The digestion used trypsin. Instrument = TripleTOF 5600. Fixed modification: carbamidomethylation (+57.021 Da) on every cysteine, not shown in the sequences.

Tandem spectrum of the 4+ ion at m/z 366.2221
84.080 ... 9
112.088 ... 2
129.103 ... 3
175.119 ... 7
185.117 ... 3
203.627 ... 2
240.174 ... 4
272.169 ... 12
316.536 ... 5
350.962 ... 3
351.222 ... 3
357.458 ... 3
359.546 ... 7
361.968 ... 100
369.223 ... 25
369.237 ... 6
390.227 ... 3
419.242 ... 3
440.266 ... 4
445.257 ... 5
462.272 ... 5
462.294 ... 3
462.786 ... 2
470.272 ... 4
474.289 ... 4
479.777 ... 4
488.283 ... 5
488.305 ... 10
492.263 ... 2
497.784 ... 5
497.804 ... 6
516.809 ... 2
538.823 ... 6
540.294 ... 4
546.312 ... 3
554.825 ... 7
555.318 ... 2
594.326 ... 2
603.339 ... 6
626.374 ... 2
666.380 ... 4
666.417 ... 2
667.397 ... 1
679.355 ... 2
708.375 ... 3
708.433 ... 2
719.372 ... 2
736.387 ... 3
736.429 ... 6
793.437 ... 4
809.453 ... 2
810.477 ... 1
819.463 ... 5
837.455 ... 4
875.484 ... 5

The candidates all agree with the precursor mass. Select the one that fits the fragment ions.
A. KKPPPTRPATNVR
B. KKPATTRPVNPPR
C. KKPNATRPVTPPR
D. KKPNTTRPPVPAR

C, namely KKPNATRPVTPPR.

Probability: 0.99
Peaks accounted for:
175.119  y1
272.169  y2
369.223  y3
185.117  y3^2+
470.272  y4
666.380  y6
462.272  y8^2+
497.784  y9^2+
554.825  y10^2+
603.339  y11^2+
667.397  y12^2+
445.257  y12^3+
129.103  b2^2+
546.312  y10-NH3^2+
594.326  y11-H2O^2+
240.174  b2-NH3
390.227  b7-NH3^2+
488.283  b9-NH3^2+
538.823  b10-NH3^2+
361.968  p-NH3^4+
84.080  Imm-K-NH3
112.088  Imm-R-NH3